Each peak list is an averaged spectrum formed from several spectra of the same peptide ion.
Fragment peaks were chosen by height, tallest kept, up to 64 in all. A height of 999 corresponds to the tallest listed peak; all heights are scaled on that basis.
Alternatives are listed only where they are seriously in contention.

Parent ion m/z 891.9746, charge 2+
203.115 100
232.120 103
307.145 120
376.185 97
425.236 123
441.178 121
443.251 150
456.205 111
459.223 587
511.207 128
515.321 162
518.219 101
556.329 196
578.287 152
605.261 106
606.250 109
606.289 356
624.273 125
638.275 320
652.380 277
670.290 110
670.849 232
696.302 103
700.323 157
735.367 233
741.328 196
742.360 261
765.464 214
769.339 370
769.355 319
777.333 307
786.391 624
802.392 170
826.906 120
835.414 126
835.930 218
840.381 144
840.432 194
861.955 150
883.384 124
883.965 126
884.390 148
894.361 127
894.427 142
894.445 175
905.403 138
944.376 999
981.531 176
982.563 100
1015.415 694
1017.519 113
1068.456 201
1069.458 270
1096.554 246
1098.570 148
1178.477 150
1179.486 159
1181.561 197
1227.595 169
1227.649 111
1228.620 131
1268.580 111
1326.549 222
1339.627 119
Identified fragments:
- 515.321: y4+
- 652.380: y5+
- 765.464: y6+
- 981.531: y8+
- 1096.554: y9+
- 1227.595: y10+
- 670.849: y11++
- 735.367: y12++
- 835.414: y14++
- 443.251: b4+
- 556.329: b5+
- 802.392: b7+
- 1268.580: b11+
- 826.906: y14-NH3++
- 425.236: b4-H2O+
Possible identities:
1. IVTELMDTDLHQIVR (confidence 99%)
PTMs: none
Bond coverage: 9 of 14

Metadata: The specimen is from Zea mays. The experiment used CID for fragmentation.